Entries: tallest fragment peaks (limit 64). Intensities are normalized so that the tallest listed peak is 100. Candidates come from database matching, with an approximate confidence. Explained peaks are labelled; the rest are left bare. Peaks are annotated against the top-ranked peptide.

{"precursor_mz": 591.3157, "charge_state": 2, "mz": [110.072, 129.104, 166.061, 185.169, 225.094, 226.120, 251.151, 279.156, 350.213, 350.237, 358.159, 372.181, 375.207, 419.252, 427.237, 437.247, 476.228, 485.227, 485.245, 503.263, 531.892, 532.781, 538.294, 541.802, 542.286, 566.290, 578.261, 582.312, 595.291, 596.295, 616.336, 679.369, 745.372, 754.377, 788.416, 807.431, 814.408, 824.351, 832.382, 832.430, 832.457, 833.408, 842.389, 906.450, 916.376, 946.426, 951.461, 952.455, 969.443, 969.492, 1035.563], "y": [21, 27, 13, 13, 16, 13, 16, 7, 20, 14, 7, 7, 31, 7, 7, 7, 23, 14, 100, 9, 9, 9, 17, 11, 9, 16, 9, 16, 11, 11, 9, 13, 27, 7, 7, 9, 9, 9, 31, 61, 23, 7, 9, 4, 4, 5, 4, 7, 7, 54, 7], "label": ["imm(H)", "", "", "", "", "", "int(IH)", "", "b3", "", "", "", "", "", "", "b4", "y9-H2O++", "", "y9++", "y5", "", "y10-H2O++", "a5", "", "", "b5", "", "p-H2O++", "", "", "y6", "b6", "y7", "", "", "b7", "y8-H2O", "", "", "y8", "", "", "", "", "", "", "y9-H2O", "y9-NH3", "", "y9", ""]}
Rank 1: VIHSELQGGNK
Est. probability: 99%
Mods: none | Elemental formula: C50H84N16O17 | Mass error: -2.7 ppm | Matched intensity: 56% | Bond coverage: 6 of 10 | Measured neutral mass: 1180.617 Da

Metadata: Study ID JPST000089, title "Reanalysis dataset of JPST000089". The sample material stems from Homo sapiens. Recorded for this sample: strain: TIG-120; material: dermal fibroblast cells. Proteolytic enzyme: trypsin. The measurements were made on TripleTOF 5600.